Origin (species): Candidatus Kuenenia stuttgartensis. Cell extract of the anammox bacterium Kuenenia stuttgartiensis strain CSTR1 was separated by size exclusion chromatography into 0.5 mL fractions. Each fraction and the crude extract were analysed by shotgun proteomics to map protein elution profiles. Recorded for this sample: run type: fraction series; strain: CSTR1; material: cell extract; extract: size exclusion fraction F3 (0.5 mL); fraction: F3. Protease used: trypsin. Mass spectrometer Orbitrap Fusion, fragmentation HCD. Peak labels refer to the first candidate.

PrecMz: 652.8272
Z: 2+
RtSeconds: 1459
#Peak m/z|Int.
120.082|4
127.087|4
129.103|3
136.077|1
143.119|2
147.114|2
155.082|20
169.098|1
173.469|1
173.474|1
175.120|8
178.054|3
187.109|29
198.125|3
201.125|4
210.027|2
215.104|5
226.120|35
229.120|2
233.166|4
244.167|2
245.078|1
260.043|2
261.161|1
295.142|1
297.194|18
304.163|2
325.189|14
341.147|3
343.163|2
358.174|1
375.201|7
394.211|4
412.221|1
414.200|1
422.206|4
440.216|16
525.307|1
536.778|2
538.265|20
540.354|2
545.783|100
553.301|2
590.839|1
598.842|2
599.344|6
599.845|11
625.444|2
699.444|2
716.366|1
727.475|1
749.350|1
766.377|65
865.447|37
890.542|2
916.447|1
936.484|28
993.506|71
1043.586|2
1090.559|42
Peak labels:
mz,ion
175.120,y1 +R
304.163,y2 +E
375.201,y3 +A
538.265,y4 +Y
766.377,y6 +DL
865.447,y7 +V
936.484,y8 +A
993.506,y9 +G
1090.559,y10 +P
545.783,y10^2+
215.104,b2 +DV
440.216,b5 +PGA
358.174,y3-NH3
749.350,y6-NH3
536.778,y10-H2O^2+
422.206,b5-H2O
187.109,a2
412.221,a5
127.087,internal PG-CO
155.082,internal PG
201.125,internal DL-CO
226.120,internal PGA
229.120,internal DL
325.189,internal VPGA
343.163,internal GAVD
553.301,internal PGAVDL
136.077,imm Y
First choice: DVPGAVDLYAER (prob. 99%)
Mods: none; Monoisotopic mass: 1303.6408 Da; Matched intensity: 85%; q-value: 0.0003; Organism: Kuenenia stuttgartiensis; Precursor neutral mass: 1303.640 Da; Order not shown by the fragments: D1-V2, D7-L8